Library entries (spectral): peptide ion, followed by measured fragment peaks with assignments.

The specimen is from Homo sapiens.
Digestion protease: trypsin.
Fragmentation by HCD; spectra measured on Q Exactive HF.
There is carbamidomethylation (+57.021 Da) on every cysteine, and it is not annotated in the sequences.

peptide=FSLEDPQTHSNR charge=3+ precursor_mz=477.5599
1) 120.081[100] = immonium F
2) 239.106[87]
3) 420.209[26] = y7^2
4) 839.412[26] = y7
5) 173.128[20] = SL-CO internal
6) 614.300[18] = y5
7) 207.113[15] = a2
8) 666.346[15]
9) 161.074[14]
10) 261.064[11]
11) 201.123[10] = SL internal
12) 136.076[10]
13) 189.069[10]
14) 513.253[10] = y4
15) 809.339[9]
16) 129.102[9]
17) 147.113[8]
18) 765.414[8]
19) 175.119[7] = y1
20) 226.119[7] = PQ internal
21) 752.316[7]
22) 265.121[7]
23) 376.194[6] = y3
24) 215.139[6] = LE-CO internal
25) 742.359[6] = y6
26) 503.283[6]
27) 162.091[6]
28) 235.107[5] = b2
29) 279.137[5]
30) 166.053[5]
31) 218.150[5]
32) 954.443[5] = y8
33) 243.134[5] = LE internal
34) 1083.482[5] = y9
35) 185.165[5]
36) 143.118[4]
37) 680.381[4]
38) 411.201[4] = y7-H2O^2
39) 374.240[4]
40) 533.239[4] = y9-H2O^2
41) 205.097[4]
42) 130.086[4]
43) 232.140[4]
44) 161.092[3]
45) 725.335[3] = y6-NH3
46) 239.139[3]
47) 703.341[3]
48) 402.692[3]
49) 679.381[3]
50) 183.113[3] = SL-H2O internal
51) 598.787[3] = y10^2
52) 665.288[3]
53) 293.114[3]
54) 187.144[3]
55) 223.155[3]
56) 159.092[3]
57) 611.320[3]
58) 350.135[3]
59) 744.323[3]
60) 221.096[3]
61) 235.144[3]
62) 251.150[3]
63) 185.092[2]
64) 578.716[2]
Assignment confidence: 0.99

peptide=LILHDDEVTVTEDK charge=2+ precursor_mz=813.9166
1) 644.291[100] = y11^2
2) 239.105[86]
3) 1150.514[78] = y10
4) 262.139[65] = y2
5) 199.180[60] = a2
6) 700.832[54] = y12^2
7) 492.230[53] = y4
8) 1287.567[50] = y11
9) 227.175[47] = b2
10) 129.102[47] = y1-H2O
11) 251.151[36] = LH internal
12) 136.076[36]
13) 1018.522[34] = b9-H2O
14) 1200.453[31]
15) 147.113[29] = y1
16) 836.416[28] = b7
17) 130.086[27] = y1-NH3
18) 120.081[23]
19) 1400.650[22] = y12
20) 1066.220[21]
21) 197.129[20]
22) 692.346[20] = y6
23) 796.351[20]
24) 1314.272[19]
25) 707.371[19] = b6
26) 1514.442[18]
27) 1369.127[18]
28) 325.150[17]
29) 578.526[17]
30) 934.434[16]
31) 166.062[16]
32) 172.413[16]
33) 1062.688[16]
34) 412.669[16]
35) 810.799[16]
36) 400.837[15]
37) 253.340[15]
38) 215.705[15]
39) 156.705[15]
40) 841.128[15]
41) 148.572[14]
42) 263.438[14]
Assignment confidence: 0.99

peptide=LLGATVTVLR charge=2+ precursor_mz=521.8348
1) 239.106[100]
2) 816.492[77] = y8
3) 199.180[38] = a2
4) 200.139[33]
5) 120.081[28]
6) 187.107[20]
7) 301.058[17]
8) 299.061[16]
9) 175.119[16] = y1
10) 688.436[14] = y6
11) 227.175[14] = b2
12) 827.409[13]
13) 233.165[13]
14) 228.134[12]
15) 149.045[12]
16) 136.076[11]
17) 261.160[11]
18) 261.144[10]
19) 215.139[9]
20) 167.055[9]
21) 237.109[9]
22) 284.197[9] = b3
23) 587.384[9] = y5
24) 346.974[8]
25) 282.052[8]
26) 147.113[8]
27) 129.102[7]
28) 183.113[7]
29) 307.116[7]
30) 221.096[7]
31) 929.575[6] = y9
32) 781.419[6]
33) 488.320[6] = y4
34) 283.048[6]
35) 756.368[6]
36) 575.342[5]
37) 939.556[5]
38) 686.371[5]
39) 223.064[5]
40) 197.117[5]
41) 242.150[5] = LGA internal
42) 155.118[5]
43) 417.035[5]
44) 197.128[5]
45) 143.118[5]
46) 798.485[5] = y8-H2O
47) 246.182[5]
48) 476.272[5]
49) 656.370[5]
50) 361.244[5]
51) 703.399[4]
52) 156.077[4]
53) 281.051[4]
54) 416.038[4]
55) 343.163[4]
56) 341.218[4]
57) 503.242[4]
58) 214.119[4]
59) 157.308[4]
60) 185.165[4]
61) 130.086[4]
62) 368.741[4]
63) 247.738[4]
64) 219.149[4]
Assignment confidence: 0.99